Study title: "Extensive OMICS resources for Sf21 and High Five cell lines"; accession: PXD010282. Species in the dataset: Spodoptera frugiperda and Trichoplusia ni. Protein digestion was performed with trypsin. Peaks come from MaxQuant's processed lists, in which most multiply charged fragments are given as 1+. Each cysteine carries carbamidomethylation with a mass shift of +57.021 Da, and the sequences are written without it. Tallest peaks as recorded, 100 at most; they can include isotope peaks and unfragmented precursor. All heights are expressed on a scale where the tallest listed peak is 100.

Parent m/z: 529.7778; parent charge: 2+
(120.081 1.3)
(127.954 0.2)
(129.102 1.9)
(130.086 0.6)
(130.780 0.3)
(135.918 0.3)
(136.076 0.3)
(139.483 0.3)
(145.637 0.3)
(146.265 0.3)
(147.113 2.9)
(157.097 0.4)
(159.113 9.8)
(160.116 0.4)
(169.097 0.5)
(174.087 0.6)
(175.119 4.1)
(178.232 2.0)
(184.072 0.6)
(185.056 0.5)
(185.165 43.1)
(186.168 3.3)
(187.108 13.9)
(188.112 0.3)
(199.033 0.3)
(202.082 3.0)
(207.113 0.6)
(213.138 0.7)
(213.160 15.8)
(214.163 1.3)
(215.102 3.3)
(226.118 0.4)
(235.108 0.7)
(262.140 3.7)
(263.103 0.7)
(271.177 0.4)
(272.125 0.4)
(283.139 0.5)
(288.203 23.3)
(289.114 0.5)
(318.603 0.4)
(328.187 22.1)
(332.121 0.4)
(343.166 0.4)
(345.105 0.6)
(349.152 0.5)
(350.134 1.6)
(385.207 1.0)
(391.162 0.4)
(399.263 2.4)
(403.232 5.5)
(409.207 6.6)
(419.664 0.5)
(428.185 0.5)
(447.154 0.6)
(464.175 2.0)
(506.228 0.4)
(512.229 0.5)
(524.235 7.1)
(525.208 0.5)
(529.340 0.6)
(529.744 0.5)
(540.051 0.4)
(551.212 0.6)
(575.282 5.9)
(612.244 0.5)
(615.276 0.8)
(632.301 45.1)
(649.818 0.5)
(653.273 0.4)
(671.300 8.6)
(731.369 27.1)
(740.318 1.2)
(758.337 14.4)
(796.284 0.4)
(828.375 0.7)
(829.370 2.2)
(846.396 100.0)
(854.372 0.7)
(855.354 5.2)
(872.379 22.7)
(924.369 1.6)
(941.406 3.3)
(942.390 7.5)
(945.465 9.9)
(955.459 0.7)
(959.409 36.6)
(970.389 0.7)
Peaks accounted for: y1 = 175.119; y2 = 288.203; y3 = 403.232; y5 = 575.282; y6 = 632.301; y7 = 731.369; y8 = 846.396; y9 = 945.465; b2 = 213.160; b3 = 328.187; y2-NH3 = 271.177; y6-NH3 = 615.276; y8-NH3 = 829.370; a2 = 185.165; internal VG-CO = 129.102; internal VG = 157.097; internal VD-CO = 187.108; internal VD = 215.102; internal DVG = 272.125; internal GGDD = 345.105; a2 iso1 = 186.168; internal VD-CO iso1 = 188.112; b2 iso1 = 214.163
Suggested sequence: LVDVGGDDLR
Confidence: 0.99
Mods: none
Formula: C44H75N13O17
Calculated mass: 1057.5404 Da
Share of listed intensity explained: 67%
Backbone bonds with an ion: 8 of 9
Protein: Uncharacterized protein LOC113494602 (LOC113494602, A0A7E5VKU7)
Position in protein: 235-244
Taxon: Trichoplusia ni
Stretches of unproven order: G6-D7